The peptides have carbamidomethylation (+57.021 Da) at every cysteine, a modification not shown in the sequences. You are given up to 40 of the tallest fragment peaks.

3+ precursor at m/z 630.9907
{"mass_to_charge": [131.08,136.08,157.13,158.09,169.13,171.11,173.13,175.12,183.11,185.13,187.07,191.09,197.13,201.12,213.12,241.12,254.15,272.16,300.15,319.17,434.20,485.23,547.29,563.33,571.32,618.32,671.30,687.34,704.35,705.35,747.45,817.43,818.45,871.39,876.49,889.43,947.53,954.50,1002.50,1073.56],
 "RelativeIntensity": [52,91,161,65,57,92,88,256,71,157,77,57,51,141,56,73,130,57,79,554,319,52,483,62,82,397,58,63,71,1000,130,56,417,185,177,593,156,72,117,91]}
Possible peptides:
#1 IGEEGQGFAIALSALDSGR, confident, 99%
Modified residues: none | Calculated mass: 1889.9483 Da | Mass error: +1.0 ppm | Share of listed intensity explained: 70% | Backbone bonds with an ion: 11 of 18 | Source protein: Acyl-CoA dehydrogenase (acdA1, A0ABY3YTN0) | Organism: Streptomyces rimosus
Peak annotations: internal AI-28 = 157.13 | y1-17 = 158.09 | b2 = 171.11 | internal LS-28 = 173.13 | y1 = 175.12 | internal LS-18 = 183.11 | internal AI = 185.13 | internal GE = 187.07 | internal LS = 201.12 | a3 = 272.16 | b3 = 300.15 | y3 = 319.17 | y4 = 434.20 | y5 = 547.29 | y6 = 618.32 | b7 = 671.30 | y7-18 = 687.34 | y7 = 705.35 | y8 = 818.45 | b9-18 = 871.39 | b10 = 1002.50

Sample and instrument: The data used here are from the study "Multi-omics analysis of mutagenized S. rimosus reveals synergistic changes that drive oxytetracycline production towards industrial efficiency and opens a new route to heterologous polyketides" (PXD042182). The sample was sourced from Streptomyces rimosus subsp. rimosus. Glass-bead lysis in ammonium bicarbonate, trifluoroethanol, DTT/iodoacetamide, trypsin digestion, SepPak cleanup; nanoLC C18 67 min gradient on Q Exactive Plus, data-dependent top 10 HCD; MaxQuant label-free quantification. Experimental condition: material: cells. Proteolytic enzyme: trypsin. Peaks come from MaxQuant's processed lists, in which most multiply charged fragments are given as 1+.